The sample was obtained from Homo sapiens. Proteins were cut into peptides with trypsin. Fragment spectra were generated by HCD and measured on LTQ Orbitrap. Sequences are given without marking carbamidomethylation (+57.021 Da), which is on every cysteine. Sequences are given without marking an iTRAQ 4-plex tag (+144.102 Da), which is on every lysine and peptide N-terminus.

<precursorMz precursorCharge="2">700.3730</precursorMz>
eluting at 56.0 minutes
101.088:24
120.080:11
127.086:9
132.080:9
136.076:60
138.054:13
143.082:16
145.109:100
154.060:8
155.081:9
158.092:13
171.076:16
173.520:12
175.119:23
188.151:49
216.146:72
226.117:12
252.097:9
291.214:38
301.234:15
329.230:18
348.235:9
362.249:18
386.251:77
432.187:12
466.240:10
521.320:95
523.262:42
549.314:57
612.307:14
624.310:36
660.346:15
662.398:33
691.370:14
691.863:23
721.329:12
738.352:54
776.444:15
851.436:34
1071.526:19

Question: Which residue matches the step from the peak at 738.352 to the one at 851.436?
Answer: Here the gap is 113.084, a match for leucine or isoleucine (L/I) with its residue mass of 113.084.

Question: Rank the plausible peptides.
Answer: AIGYLNTGYQR
Reliability: 99%
Close rivals: none found

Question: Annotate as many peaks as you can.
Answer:
tag ion 145.109
a4 521.320
b3 386.251
b1 216.146
imm Y 136.076
b4 549.314
y6 738.352
a1 188.151
y4 523.262
y5 624.310
y7 851.436
b5 662.398
parent-NH3^2+ 691.863
y1 175.119
y9 1071.526
b2 329.230
b6 776.444
a2 301.234
parent-H2O^2+ 691.370
y1-NH3 158.092
y6-NH3 721.329
y3 466.240

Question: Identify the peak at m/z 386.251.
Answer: m/z: 386.251 | Ion: b3 | Description: the first 3 residues (AIG), charge 1+

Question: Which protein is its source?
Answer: Alpha-2-macroglobulin (A2M, P01023), residues 1004 to 1014.

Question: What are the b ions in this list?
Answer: b1, b2, b3, b4, b5 and b6.